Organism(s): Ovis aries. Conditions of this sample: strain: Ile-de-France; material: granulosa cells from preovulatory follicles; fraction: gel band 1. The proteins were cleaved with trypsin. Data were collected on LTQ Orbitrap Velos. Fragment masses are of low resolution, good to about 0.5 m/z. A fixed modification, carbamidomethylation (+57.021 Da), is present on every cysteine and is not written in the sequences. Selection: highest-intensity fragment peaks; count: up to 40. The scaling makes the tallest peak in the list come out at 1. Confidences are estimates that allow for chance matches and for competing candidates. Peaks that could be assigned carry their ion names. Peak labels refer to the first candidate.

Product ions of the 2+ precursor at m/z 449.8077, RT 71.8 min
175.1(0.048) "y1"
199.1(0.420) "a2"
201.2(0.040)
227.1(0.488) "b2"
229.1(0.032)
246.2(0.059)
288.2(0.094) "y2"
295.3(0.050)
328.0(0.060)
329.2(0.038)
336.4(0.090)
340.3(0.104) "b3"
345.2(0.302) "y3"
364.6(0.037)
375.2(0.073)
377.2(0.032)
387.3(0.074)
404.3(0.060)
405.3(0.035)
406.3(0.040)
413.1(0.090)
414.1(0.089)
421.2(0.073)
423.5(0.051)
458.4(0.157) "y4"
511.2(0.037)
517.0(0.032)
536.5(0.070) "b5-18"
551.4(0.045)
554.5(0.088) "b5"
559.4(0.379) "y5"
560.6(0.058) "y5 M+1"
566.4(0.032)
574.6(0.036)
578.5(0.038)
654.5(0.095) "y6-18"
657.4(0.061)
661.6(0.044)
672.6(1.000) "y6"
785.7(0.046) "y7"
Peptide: ILLTLGLR - 0.99
Mods: none
Monoisotopic mass: 897.6011 Da
Precursor mass error: -0.3 ppm
Cleavages seen: 7 of 7
Neutral mass: 897.601 Da
Stretches of unproven order: none